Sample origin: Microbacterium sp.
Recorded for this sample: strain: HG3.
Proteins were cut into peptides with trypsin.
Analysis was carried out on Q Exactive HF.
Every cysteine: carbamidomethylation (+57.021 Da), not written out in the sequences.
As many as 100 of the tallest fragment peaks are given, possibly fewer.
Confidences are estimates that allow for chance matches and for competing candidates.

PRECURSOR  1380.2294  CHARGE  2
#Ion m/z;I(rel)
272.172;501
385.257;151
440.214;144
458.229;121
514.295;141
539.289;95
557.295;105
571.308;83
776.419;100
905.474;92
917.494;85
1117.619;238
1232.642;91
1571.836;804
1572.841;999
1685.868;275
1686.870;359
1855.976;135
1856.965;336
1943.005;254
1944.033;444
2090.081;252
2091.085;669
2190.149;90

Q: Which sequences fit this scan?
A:
- LSEAGLVFSGLNPELDLVEYVELPR: confident

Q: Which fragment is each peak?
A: y2 (272.17), y3 (385.26), y4 (514.30), y6 (776.42), y7 (905.47), y9 (1117.62), y10 (1232.64), y13 (1571.84), y14 (1685.87), y16 (1855.98), y17 (1943.01), y18 (2090.08), b5 (458.23), b6 (571.31), b5-H2O (440.21), y13 isotope (1572.84), y14 isotope (1686.87)

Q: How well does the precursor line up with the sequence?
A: The calculated m/z is 1380.2287, so the error is +0.5 ppm.

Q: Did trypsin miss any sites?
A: The peptide contains none.

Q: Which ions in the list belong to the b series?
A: b5 and b6.